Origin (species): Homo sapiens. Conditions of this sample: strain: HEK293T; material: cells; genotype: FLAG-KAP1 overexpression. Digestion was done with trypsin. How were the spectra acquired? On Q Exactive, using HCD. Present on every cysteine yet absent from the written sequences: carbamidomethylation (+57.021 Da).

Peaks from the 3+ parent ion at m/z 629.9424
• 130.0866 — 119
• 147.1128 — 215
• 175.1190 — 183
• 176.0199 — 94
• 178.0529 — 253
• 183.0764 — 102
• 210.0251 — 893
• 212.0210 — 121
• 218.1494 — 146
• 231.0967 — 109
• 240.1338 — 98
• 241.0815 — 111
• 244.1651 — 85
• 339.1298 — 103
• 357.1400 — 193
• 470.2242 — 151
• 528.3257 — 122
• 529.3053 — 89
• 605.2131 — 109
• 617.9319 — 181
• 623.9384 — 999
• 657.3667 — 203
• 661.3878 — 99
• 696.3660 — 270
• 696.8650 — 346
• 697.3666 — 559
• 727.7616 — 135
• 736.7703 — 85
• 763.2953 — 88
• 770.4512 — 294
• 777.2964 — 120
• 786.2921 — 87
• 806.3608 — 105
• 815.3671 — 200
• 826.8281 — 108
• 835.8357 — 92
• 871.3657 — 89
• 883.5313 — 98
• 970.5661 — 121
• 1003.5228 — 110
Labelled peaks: 147.1128 y1 | 218.1494 y2 | 661.3878 y7 | 815.3671 y17 2+ | 130.0866 y1-NH3 | 806.3608 y17-H2O 2+ | 871.3657 y18-NH3 2+ | 241.0815 b2-H2O | 231.0967 a2 | 623.9384 p-H2O 3+
Best candidate: EEDGSLSLDGADSTGVVAK, carrying a calcium ion in place of two protons (+37.947 Da) at an undetermined site
Estimated probability: 40%